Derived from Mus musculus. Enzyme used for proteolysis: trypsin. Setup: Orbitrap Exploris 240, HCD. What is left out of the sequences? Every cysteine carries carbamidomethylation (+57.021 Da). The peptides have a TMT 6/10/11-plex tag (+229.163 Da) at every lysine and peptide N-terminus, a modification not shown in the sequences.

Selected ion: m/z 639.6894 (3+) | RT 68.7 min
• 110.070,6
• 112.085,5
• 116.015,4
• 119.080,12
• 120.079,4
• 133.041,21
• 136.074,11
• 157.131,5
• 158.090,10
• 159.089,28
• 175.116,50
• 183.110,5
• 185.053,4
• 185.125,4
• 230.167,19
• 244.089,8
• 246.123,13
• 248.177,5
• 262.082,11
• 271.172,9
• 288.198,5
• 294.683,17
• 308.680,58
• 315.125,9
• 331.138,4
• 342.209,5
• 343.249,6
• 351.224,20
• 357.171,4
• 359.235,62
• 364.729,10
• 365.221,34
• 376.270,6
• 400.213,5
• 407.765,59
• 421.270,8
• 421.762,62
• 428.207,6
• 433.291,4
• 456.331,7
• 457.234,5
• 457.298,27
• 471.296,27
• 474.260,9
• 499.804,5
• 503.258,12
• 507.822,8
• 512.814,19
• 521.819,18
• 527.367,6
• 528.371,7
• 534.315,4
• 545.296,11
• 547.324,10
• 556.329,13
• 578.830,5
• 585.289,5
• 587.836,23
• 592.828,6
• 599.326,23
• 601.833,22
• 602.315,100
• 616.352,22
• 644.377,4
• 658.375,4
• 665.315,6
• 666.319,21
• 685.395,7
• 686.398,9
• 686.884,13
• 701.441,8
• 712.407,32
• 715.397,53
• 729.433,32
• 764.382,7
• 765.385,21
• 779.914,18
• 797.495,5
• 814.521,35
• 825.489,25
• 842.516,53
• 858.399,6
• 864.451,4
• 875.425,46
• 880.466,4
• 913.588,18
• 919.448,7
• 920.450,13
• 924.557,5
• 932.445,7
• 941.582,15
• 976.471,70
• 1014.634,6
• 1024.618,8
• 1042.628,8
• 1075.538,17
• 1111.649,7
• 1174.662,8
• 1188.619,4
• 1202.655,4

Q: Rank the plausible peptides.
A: RTELLVTCLGADALR
Confidence: confident

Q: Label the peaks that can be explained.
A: 175.116 [y1] | 288.198 [y2] | 359.235 [y3] | 474.260 [y4] | 545.296 [y5] | 602.315 [y6] | 715.397 [y7] | 875.425 [y8] | 976.471 [y9] | 1075.538 [y10] | 1188.619 [y11] | 616.352 [b3] | 308.680 [b3²⁺] | 729.433 [b4] | 365.221 [b4²⁺] | 842.516 [b5] | 421.762 [b5²⁺] | 941.582 [b6] | 471.296 [b6²⁺] | 1042.628 [b7] | 521.819 [b7²⁺] | 1202.655 [b8] | 601.833 [b8²⁺] | 658.375 [b9²⁺] | 686.884 [b10²⁺] | 779.914 [b12²⁺] | 158.090 [y1-NH3] | 271.172 [y2-NH3] | 342.209 [y3-NH3] | 457.234 [y4-NH3] | 585.289 [y6-NH3] | 858.399 [y8-NH3] | 599.326 [b3-NH3] | 712.407 [b4-NH3] | 825.489 [b5-NH3] | 924.557 [b6-NH3] | 1024.618 [b7-H2O] | 512.814 [b7-H2O²⁺] | 592.828 [b8-H2O²⁺] | 701.441 [a4] | 814.521 [a5] | 913.588 [a6] | 1014.634 [a7] | 1174.662 [a8] | 157.131 [int. AL-CO] | 185.125 [int. AL] | 244.089 [int. GAD] | 262.082 [int. TC] | 315.125 [int. GADA] | 331.138 [int. CLG] | 357.171 [int. LGAD] | 112.085 [imm. R-NH3] | 133.041 [imm. C(cam)] | 230.167 [intact tag]

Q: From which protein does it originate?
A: Mitoguardin 1 (Miga1, Q4QQM5), residues 563 to 577.

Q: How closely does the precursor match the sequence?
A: A theoretical m/z of 639.6978 puts the error at -13.2 ppm.